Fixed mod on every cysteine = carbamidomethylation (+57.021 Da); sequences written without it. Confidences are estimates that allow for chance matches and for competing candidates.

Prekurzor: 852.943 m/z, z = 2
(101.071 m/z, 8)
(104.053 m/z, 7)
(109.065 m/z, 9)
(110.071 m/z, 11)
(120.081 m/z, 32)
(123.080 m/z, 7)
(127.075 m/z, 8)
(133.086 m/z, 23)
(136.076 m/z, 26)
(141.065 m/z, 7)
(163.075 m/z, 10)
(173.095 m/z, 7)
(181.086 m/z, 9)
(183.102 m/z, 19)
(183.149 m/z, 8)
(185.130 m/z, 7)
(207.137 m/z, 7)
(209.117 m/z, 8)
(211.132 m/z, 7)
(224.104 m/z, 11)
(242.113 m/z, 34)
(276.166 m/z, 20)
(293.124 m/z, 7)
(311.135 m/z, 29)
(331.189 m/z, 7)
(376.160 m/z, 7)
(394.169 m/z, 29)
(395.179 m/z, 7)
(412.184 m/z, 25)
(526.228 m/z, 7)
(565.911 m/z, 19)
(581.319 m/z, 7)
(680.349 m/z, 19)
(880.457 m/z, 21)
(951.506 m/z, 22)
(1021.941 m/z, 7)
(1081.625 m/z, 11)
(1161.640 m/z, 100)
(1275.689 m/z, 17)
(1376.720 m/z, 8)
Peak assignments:
276.166 → y2
680.349 → y5
880.457 → y7
951.506 → y8
1161.640 → y10
581.319 → y10++
1275.689 → y11
1376.720 → y12
141.065 → b1
242.113 → b2
224.104 → b2-H2O
311.135 → b3-H2O
412.184 → b4-H2O
526.228 → b5-H2O
185.130 → internal-IA
120.081 → imm(F)
Top hit: [+43.0058]-PTSTNPIASIFAWTR
Est. probability: 99%
Molecular formula: C77H117N21O23; Matched intensity: 58%; Bond coverage: 9 of 14; From protein: Isocitrate dehydrogenase [NADP], mitochondrial (IDH2, P48735); Residues: 363-377; Organism: Homo sapiens

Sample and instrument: The sample originates from Homo sapiens. Conditions of this sample: material: breast tumour tissue (FFPE) spiked with super-SILAC mix. The digest was prepared with trypsin. Acquired with HCD fragmentation.